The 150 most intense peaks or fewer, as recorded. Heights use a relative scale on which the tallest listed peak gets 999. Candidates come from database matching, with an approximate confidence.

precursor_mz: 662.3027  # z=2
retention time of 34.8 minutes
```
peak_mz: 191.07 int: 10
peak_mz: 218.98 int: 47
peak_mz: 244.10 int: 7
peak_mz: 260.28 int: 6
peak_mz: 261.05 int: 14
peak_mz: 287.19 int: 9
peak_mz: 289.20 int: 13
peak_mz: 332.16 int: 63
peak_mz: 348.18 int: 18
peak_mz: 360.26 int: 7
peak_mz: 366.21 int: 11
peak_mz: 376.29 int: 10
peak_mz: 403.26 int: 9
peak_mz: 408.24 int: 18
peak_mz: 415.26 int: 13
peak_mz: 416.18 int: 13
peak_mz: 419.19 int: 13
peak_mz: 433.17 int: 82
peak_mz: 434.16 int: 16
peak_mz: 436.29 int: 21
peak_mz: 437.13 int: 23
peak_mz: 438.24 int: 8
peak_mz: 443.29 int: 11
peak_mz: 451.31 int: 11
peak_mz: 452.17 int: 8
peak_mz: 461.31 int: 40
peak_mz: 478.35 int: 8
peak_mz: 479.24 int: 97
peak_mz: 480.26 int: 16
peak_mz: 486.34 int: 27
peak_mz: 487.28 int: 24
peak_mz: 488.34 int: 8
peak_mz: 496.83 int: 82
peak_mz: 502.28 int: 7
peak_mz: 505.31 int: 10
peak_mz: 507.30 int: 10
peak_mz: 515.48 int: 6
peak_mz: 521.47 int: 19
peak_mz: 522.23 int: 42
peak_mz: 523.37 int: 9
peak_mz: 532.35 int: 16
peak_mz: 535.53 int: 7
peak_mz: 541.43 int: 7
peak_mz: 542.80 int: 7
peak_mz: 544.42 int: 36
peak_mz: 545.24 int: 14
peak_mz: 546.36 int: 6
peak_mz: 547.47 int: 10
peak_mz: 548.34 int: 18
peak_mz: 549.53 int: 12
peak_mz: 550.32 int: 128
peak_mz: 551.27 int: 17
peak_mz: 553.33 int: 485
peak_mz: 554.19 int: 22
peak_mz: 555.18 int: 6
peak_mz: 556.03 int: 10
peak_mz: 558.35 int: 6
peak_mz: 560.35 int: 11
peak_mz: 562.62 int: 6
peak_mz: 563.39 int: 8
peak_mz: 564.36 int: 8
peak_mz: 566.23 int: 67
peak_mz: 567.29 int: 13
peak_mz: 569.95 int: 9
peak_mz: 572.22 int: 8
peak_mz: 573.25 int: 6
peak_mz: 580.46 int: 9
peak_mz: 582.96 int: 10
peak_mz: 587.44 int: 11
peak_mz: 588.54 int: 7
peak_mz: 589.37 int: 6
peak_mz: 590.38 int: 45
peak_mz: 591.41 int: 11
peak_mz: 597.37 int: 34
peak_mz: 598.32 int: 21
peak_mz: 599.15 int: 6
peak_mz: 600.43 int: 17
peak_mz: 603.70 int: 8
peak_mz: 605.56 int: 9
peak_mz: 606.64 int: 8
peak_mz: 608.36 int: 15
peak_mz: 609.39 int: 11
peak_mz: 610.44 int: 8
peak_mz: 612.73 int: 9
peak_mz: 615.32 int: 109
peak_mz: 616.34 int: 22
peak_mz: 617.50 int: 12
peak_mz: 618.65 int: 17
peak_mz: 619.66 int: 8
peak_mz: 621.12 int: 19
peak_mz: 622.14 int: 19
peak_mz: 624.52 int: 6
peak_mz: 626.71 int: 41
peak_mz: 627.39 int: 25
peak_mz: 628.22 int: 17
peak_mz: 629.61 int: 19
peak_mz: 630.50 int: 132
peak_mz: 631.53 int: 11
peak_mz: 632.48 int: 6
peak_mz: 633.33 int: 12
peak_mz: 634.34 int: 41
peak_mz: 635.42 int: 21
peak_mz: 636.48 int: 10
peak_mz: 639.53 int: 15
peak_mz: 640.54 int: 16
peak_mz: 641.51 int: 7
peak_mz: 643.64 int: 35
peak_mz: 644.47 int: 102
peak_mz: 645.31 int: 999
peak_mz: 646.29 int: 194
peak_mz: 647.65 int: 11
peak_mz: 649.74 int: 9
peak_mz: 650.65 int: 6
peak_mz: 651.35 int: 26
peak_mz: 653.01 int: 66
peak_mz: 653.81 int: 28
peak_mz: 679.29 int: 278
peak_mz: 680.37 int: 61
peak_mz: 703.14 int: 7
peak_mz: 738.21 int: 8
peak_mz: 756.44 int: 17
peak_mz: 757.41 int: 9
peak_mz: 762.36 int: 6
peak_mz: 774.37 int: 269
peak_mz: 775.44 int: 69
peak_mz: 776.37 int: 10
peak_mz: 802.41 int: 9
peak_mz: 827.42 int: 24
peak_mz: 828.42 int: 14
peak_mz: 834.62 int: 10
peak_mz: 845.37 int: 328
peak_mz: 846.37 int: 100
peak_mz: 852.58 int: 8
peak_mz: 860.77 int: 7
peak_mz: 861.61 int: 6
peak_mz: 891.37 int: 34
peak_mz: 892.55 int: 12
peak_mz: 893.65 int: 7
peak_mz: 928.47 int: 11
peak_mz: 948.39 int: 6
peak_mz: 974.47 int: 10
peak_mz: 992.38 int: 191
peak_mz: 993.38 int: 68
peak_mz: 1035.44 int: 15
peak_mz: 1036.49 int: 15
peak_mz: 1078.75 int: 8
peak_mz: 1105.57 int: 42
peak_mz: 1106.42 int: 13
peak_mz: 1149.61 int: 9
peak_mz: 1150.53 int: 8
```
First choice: AFIM[Oxidation]AEPDGSNR
Confidence in the match: 99%
Modifications: oxidation on M4 | Formula: C55H86N16O20S | Calculated mass: 1322.5925 Da | Mass error: -1.2 ppm | Matched intensity: 67% | Bond coverage: 7 of 11 | Precursor neutral mass: 1322.591 Da | Order taken from the database: P7-D8, G9-R12
Interpreted peaks:
- b2, 218.98
- b3, 332.16
- y4, 433.17
- y4 isotope, 434.16
- b4-H2O, 461.31
- b4, 479.24
- b4 isotope, 480.26
- y9^2, 496.83
- a5, 522.23
- b5, 550.32
- b5 isotope, 551.27
- y10^2, 553.33
- y11^2, 626.71
- y6, 645.31
- y6 isotope, 646.29
- a6, 651.35
- b6, 679.29
- b6 isotope, 680.37
- y7, 774.37
- y7 isotope, 775.44
- y8-H2O, 827.42
- y8-H2O isotope, 828.42
- y8, 845.37
- y8 isotope, 846.37
- b8, 891.37
- b8 isotope, 892.55
- y9, 992.38
- y9 isotope, 993.38
- y10, 1105.57
- y10 isotope, 1106.42

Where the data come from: Digested with trypsin. Instrument: LTQ Orbitrap Velos, CID. Fragment m/z values are accurate only to about 0.5.